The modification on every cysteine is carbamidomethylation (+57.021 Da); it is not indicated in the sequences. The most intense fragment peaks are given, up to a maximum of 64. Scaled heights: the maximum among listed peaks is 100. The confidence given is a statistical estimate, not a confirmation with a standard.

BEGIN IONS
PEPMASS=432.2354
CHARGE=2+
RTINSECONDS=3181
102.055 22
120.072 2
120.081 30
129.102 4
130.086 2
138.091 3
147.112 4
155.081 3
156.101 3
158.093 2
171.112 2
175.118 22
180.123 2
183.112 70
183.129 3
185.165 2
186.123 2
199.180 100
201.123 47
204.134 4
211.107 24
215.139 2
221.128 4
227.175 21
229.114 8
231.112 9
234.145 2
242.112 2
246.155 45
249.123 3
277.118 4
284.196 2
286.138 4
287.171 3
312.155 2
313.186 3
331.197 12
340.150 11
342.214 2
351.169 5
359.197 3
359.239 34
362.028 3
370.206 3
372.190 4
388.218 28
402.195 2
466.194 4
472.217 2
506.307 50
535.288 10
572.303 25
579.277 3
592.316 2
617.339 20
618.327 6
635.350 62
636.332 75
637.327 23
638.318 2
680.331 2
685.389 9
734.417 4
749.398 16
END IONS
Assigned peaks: 175.118 y1 +R, 246.155 y2 +A, 359.239 y3 +L, 506.307 y4 +F, 635.350 y5 +E, 734.417 y6 +V, 158.093 y1-NH3, 342.214 y3-NH3, 617.339 y5-H2O, 618.327 y5-NH3, 359.197 y6-NH3 2+, 211.107 b2-H2O, 340.150 b3-H2O, 102.055 a1, 201.123 a2, 249.123 internal EF-CO, 277.118 internal EF, 120.081 immonium F
Match: EVEFLAR (confident, 99%)
Modified residues: none
Formula: C39H62N10O12
Theoretical neutral mass: 862.4549 Da
Precursor error: +1.6 ppm
Explained intensity: 44%
Bond coverage: 6 of 6
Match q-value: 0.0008
Neutral mass: 862.456 Da
Stretches of unproven order: none
Likely also present: LITFGPSK/2 at m/z 431.76, with 147.112 y1, 227.175 b2, 234.145 y2, 331.197 y3, 388.218 y4, 535.288 y5, 636.332 y6

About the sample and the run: Derived from Marchantia polymorpha. The sample: run type: fraction series; material: thallus with rhizoids; pooled conditions: Tak-1, Tak-2, Mpfer-1, Mpmri-1; extract: strong cation exchange fractionation; fraction: SCX fraction 7. Digestion: trypsin. Acquisition: HCD on Q Exactive Plus.